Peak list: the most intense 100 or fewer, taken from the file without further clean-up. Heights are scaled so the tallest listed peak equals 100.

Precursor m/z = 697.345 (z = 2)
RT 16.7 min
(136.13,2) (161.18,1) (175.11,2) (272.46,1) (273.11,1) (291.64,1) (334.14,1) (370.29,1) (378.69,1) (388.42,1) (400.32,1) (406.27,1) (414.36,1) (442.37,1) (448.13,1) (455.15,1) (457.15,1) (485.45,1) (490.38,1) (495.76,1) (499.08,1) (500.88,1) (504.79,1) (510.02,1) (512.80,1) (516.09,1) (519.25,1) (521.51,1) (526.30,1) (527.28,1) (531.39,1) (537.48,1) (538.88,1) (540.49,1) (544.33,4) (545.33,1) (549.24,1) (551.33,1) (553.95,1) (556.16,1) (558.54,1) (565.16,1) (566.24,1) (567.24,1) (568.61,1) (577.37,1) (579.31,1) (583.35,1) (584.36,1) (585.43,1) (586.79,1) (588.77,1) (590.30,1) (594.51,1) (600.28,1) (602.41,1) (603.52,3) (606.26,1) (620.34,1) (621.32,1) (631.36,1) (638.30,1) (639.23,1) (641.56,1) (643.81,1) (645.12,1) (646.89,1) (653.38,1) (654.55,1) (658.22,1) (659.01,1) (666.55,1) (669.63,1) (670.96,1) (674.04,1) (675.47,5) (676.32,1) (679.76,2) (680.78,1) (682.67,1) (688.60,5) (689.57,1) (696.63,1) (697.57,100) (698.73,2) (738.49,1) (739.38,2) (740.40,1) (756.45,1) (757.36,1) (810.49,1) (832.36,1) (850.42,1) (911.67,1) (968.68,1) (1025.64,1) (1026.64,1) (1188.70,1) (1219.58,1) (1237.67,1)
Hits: {"TSYGGTAPDNVRR": "99%"}
Mods: none; Chemical formula: C57H92N20O21; Monoisotopic mass: 1392.6746 Da; Cleavages seen: 6 of 12; Protein: Argininosuccinate lyase (argH, A9W714); Location: 437-449; Order not fixed by the main ion series: Y3-T6, P8-D9, N10-R12
Ion assignments:
* 136.13 = immonium Y
* 161.18 = a2+
* 175.11 = y1+
* 334.14 = b3-H2O+
* 378.69 = y6++
* 414.36 = y7++
* 448.13 = b5-H2O+
* 526.30 = y4-H2O+
* 527.28 = y4-NH3+
* 544.33 = y4+
* 545.33 = y4+ M+1
* 549.24 = b6-H2O+
* 567.24 = b6+
* 603.52 = y11++
* 620.34 = b7-H2O+
* 621.32 = b7-H2O+ M+1
* 638.30 = b7+
* 639.23 = b7+ M+1
* 646.89 = y12++
* 688.60 = parent-H2O++
* 738.49 = y6-H2O+
* 739.38 = y6-NH3+
* 740.40 = y6-NH3+ M+1
* 756.45 = y6+
* 757.36 = y6+ M+1
* 832.36 = b9-H2O+
* 850.42 = b9+
* 1219.58 = b12+

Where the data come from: Sample origin: Methylorubrum extorquens PA1. The sample: strain: PA1; material: bacterial cells. Protease: trypsin. Fragmentation by HCD; spectra measured on Orbitrap Fusion. Fragment masses are of low resolution, good to about 0.5 m/z.